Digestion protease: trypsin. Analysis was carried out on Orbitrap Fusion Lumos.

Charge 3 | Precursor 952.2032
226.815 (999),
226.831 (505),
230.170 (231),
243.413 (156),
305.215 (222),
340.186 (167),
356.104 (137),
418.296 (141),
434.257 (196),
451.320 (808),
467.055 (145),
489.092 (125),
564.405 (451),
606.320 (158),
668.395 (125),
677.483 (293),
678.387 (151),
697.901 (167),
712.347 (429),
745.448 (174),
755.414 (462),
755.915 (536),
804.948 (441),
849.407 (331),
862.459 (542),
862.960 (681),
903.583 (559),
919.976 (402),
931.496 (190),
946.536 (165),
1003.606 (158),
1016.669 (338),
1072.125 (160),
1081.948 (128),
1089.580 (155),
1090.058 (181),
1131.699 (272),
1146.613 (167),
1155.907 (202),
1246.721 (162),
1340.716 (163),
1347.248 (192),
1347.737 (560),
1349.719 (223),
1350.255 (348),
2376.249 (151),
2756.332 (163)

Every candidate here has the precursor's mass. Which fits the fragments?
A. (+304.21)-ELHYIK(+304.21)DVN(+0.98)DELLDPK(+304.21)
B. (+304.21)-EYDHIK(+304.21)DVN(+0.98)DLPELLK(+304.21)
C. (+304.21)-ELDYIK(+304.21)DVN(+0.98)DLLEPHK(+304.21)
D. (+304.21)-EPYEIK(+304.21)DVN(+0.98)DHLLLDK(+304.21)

Chosen: B ((+304.21)-EYDHIK(+304.21)DVN(+0.98)DLPELLK(+304.21)). In terms of matched b and y ions, the counts are 3 for A, 17 for B, 2 for C and 2 for D.

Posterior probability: 99%
Annotated peaks: y_1 = 451.320, b_9++ 13C = 862.960, y_5 = 903.583, b_9++ = 862.459, b_7++ 13C = 755.915, b_7++ = 755.414, y_2 = 564.405, b_8++ = 804.948, b_3 = 712.347, b_10++ = 919.976, y_6 = 1016.669, b_4 = 849.407, y_3 = 677.483, y_7 = 1131.699, whole tag = 305.215, b_1 = 434.257, b_6++ = 697.901, internal-LPE = 340.186, precursor-NH3+++ = 946.536, y_8 = 1246.721, y_13++ = 1072.125, y_12++ = 1003.606